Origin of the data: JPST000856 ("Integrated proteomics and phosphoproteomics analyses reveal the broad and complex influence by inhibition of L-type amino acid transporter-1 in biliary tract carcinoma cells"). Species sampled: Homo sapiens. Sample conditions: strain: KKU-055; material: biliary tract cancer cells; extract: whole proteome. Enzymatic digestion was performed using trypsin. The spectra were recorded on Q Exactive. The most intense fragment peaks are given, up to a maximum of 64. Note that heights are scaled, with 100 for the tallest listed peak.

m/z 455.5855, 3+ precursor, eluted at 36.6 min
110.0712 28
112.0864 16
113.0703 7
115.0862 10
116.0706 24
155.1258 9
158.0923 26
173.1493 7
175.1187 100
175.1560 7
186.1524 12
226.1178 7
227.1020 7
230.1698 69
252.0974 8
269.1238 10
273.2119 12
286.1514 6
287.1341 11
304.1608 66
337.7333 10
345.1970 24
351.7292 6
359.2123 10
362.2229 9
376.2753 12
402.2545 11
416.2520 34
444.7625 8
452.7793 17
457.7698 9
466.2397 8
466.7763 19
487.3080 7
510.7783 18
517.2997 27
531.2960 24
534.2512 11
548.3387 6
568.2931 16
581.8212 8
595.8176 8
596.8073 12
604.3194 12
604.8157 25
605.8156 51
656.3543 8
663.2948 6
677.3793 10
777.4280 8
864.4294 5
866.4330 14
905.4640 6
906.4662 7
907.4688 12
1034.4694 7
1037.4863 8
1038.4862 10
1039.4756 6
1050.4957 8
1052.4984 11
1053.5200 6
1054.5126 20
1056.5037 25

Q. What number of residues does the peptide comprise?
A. It has 7 residues.

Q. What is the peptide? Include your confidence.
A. (tmt)-DK(tmt)ETEER
Confidence: 0.99

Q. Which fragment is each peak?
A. 112.0864: imm. R-NH3, 158.0923: y1-NH3, 175.1187: y1, 230.1698: intact tag, 286.1514: y2-H2O, 287.1341: y2-NH3, 304.1608: y2, 345.1970: b1, 351.7292: b2^2, 416.2520: b3^2, 457.7698: b4-H2O^2, 466.7763: b4^2, 510.7783: y6^2, 531.2960: b5^2, 534.2512: y4, 595.8176: b6^2, 663.2948: y5